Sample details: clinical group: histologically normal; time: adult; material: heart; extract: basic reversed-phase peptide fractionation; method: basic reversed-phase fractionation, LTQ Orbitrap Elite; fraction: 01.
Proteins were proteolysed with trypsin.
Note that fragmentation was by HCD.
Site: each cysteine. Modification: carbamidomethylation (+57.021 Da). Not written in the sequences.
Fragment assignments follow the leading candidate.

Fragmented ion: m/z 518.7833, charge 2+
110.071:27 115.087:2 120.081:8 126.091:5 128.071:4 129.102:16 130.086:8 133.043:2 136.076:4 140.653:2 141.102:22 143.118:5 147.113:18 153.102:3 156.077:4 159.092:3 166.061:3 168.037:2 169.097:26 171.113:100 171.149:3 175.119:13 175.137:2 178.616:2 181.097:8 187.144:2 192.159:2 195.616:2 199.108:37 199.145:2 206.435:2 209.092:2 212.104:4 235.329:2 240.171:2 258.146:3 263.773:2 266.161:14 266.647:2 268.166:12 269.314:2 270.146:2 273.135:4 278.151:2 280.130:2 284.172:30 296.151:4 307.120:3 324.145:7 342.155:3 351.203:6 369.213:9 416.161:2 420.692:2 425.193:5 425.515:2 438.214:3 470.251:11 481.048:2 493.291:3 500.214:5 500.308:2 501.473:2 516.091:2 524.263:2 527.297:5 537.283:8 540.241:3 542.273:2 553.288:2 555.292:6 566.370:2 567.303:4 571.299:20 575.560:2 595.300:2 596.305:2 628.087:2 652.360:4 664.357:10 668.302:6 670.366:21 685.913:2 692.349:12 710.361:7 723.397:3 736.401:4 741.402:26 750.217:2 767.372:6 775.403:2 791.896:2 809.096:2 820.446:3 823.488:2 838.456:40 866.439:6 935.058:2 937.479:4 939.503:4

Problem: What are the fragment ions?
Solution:
m/z 147.113: y1
m/z 284.172: y2
m/z 470.251: y3
m/z 571.299: y4
m/z 670.366: y5
m/z 741.402: y6
m/z 838.456: y7
m/z 939.503: y8
m/z 199.108: b2
m/z 129.102: y1-H2O
m/z 130.086: y1-NH3
m/z 266.161: y2-H2O
m/z 553.288: y4-H2O
m/z 652.360: y5-H2O
m/z 723.397: y6-H2O
m/z 820.446: y7-H2O
m/z 181.097: b2-H2O
m/z 278.151: b3-H2O
m/z 171.113: a2
m/z 268.166: a3
m/z 141.102: int PA-CO
m/z 169.097: int PA
m/z 270.146: int TPA
m/z 296.151: int WH-CO
m/z 324.145: int WH
m/z 369.213: int TPAV
m/z 425.193: int TWH
m/z 524.263: int VTWH
m/z 555.292: int PAVTW
m/z 692.349: int PAVTWH
m/z 110.071: imm(H)
m/z 159.092: imm(W)

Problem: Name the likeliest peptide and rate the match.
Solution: PTPAVTWHK [99%]

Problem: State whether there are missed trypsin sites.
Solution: Zero missed sites.

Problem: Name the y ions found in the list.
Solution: y1, y2, y3, y4, y5, y6, y7 and y8.